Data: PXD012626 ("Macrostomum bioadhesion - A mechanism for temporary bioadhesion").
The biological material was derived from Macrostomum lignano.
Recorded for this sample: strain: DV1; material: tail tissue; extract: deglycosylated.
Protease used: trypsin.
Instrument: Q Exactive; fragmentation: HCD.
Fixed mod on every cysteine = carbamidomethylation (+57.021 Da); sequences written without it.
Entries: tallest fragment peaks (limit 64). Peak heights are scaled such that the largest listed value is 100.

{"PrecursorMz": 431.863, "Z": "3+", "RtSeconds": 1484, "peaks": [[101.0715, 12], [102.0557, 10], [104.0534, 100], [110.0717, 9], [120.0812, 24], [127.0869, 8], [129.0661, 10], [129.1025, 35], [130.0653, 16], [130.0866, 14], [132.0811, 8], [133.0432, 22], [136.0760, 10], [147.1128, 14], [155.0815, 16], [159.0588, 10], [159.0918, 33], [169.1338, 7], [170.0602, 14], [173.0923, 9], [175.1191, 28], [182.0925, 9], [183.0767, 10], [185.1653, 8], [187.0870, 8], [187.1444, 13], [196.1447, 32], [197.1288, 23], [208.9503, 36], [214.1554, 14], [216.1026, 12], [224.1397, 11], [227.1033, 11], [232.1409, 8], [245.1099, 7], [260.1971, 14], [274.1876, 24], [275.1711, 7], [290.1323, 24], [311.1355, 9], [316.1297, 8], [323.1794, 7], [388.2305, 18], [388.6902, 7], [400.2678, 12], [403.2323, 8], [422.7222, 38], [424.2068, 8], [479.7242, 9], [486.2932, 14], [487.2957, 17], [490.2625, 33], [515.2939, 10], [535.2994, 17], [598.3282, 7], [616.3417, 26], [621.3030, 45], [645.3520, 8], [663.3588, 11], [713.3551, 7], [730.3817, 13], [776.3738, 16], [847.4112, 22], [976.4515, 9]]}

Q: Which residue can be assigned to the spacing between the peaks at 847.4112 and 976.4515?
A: They sit 129.0403 apart, and that matches glutamate (E) (residue mass 129.0426).

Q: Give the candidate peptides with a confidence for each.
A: MWEACTDRPK (prob. 98%)

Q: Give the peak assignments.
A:
* 102.0557 = imm(E)
* 104.0534 = imm(M)
* 129.1025 = y(1)-H2O
* 130.0866 = y(1)-NH3
* 133.0432 = imm(C(cam))
* 147.1128 = y(1)
* 159.0918 = imm(W)
* 290.1323 = a(2)
* 388.6902 = y(6)^2
* 400.2678 = y(3)
* 424.2068 = y(7)^2
* 479.7242 = y(8)-H2O^2
* 515.2939 = y(4)
* 598.3282 = y(5)-H2O
* 616.3417 = y(5)
* 776.3738 = y(6)
* 847.4112 = y(7)
* 976.4515 = y(8)

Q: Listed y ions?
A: y1, y3, y4, y5, y6, y7 and y8.

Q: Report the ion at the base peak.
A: Ion imm(M) is the peak at m/z 104.0534: the immonium ion of methionine.

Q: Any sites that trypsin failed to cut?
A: Zero.